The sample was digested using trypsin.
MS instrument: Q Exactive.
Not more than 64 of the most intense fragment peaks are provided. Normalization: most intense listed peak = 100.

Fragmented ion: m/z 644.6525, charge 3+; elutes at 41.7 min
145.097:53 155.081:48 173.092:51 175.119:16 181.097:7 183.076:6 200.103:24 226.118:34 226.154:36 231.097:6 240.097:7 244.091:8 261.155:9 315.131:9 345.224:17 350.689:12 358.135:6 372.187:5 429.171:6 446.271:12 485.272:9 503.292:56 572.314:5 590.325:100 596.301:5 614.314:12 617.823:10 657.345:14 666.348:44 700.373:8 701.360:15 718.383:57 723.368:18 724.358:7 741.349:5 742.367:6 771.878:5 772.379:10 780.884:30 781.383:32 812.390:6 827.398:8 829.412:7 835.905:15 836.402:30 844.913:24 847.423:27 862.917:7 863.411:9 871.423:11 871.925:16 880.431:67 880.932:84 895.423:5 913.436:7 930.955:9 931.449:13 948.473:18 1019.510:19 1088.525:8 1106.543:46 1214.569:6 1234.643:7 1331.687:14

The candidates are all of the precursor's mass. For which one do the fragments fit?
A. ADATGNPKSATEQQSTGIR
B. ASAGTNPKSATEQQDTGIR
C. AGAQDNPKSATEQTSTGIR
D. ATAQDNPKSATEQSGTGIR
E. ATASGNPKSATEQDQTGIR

Candidate D, ATAQDNPKSATEQSGTGIR. The matched b and y ions number 6 for A, 4 for B, 5 for C, 23 for D and 7 for E.

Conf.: confident
Labelled peaks:
a2	145.097
b2-H2O	155.081
b2	173.092
y1	175.119
internal-AQ	200.103
b3-H2O	226.118
internal-PK	226.154
internal-TE	231.097
internal-QD	244.091
internal-AQD	315.131
y3	345.224
y7-H2O++	350.689
internal-QDN	358.135
b4	372.187
internal-AQDN	429.171
y4	446.271
internal-PKSAT	485.272
y5	503.292
y6-H2O	572.314
y6	590.325
internal-PKSATE	614.314
y12++	617.823
y13-H2O++	657.345
y13++	666.348
y7-H2O	700.373
y7-NH3	701.360
y7	718.383
y14++	723.368
y15-H2O++	771.878
y15++	780.884
y15++ isotope	781.383
y8-H2O	829.412
y16-H2O++	835.905
y16-NH3++	836.402
y16++	844.913
y8	847.423
y17-H2O++	871.423
y17-NH3++	871.925
y17++	880.431
y17++ isotope	880.932
b9-H2O	895.423
b9	913.436
y18++	930.955
y9-NH3	931.449
y9	948.473
y10	1019.510
y11-H2O	1088.525
y11	1106.543
b12	1214.569
y12	1234.643
y13	1331.687